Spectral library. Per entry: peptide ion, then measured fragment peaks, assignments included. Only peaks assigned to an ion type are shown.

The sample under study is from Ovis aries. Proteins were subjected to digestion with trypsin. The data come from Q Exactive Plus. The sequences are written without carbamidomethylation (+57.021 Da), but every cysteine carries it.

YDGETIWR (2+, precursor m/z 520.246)
74.06 <4> [immonium T]
84.04 <9> [immonium E-H2O]
86.10 <38> [immonium L/I]
102.06 <6> [immonium E]
136.08 <100> [immonium Y]
158.09 <3> [y1-NH3]
159.09 <6> [immonium W]
175.12 <16> [y1]
215.14 <4> [int. TI]
251.10 <5> [a2]
279.10 <6> [b2]
344.17 <7> [y2-NH3]
361.20 <8> [y2]
474.28 <5> [y3]
575.33 <14> [y4]
704.37 <3> [y5]
761.39 <18> [y6]
858.41 <2> [y7-H2O]
859.40 <3> [y7-NH3]
876.42 <21> [y7]
ID confidence: secure

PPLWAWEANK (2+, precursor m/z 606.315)
84.04 <10> [immonium E-H2O]
84.08 <17> [immonium K-NH3]
86.10 <100> [immonium L/I]
87.06 <6> [immonium N]
102.06 <12> [immonium E]
129.10 <33> [y1-H2O]
130.09 <9> [y1-NH3]
147.11 <11> [y1]
159.09 <13> [immonium W]
244.13 <6> [y2-NH3]
261.16 <9> [y2]
308.20 <6> [b3]
332.19 <6> [y3]
387.17 <5> [int. AWE]
397.22 <5> [int. PLW]
468.26 <6> [int. PLWA]
494.28 <6> [b4]
565.32 <7> [b5]
647.31 <6> [y5]
718.35 <7> [y6]
751.40 <13> [b6]
880.43 <6> [b7]
904.43 <10> [y7]
1017.51 <4> [y8]
ID confidence: secure

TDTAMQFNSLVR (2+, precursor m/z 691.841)
101.07 <13> [immonium Q]
104.05 <20> [immonium M]
120.08 <26> [immonium F]
145.10 <16> [int. TA-CO]
155.08 <6> [int. TA-H2O]
173.09 <15> [int. TA]
175.12 <50> [y1]
189.09 <26> [a2]
199.07 <14> [b2-H2O]
201.12 <8> [int. SL]
217.08 <63> [b2]
257.16 <8> [y2-NH3]
260.11 <11> [int. MQ]
274.19 <11> [y2]
300.12 <46> [b3-H2O]
318.13 <29> [b3]
331.14 <8> [int. AMQ]
371.16 <29> [b4-H2O]
387.27 <7> [y3]
389.17 <11> [b4]
474.31 <12> [y4]
571.32 <8> [y5-NH3]
588.35 <31> [y5]
735.41 <92> [y6]
845.46 <10> [y7-H2O]
846.44 <26> [y7-NH3]
863.47 <100> [y7]
977.48 <8> [y8-NH3]
994.51 <83> [y8]
1065.55 <39> [y9]
1166.59 <22> [y10]
ID confidence: secure

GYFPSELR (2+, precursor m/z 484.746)
70.07 <31> [immonium P]
84.04 <5> [immonium E-H2O]
86.10 <44> [immonium L/I]
102.06 <3> [immonium E]
112.09 <1> [immonium R-NH3]
120.08 <100> [immonium F]
136.08 <27> [immonium Y]
157.10 <4> [int. PS-CO]
158.09 <3> [y1-NH3]
175.12 <16> [y1]
185.09 <3> [int. PS]
193.10 <44> [a2]
217.08 <2> [int. SE]
221.09 <14> [b2]
271.18 <2> [y2-NH3]
288.20 <17> [y2]
296.12 <2> [int. PSE-H2O]
301.17 <16> [y5²⁺]
314.13 <4> [int. PSE]
417.25 <3> [y3]
427.22 <2> [int. PSEL]
504.28 <15> [y4]
583.32 <2> [y5-H2O]
584.30 <4> [y5-NH3]
601.33 <53> [y5]
748.40 <8> [y6]
ID confidence: secure

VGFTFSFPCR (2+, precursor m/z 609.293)
120.08 <100> [immonium F]
129.10 <21> [a2]
133.04 <5> [immonium C(cam)]
157.10 <6> [b2]
175.12 <19> [y1]
387.20 <6> [b4-H2O]
415.18 <19> [y3-NH3]
432.20 <21> [y3]
579.27 <15> [y4]
666.30 <38> [y5]
813.37 <33> [y6]
914.42 <22> [y7]
1118.51 <10> [y9]
ID confidence: secure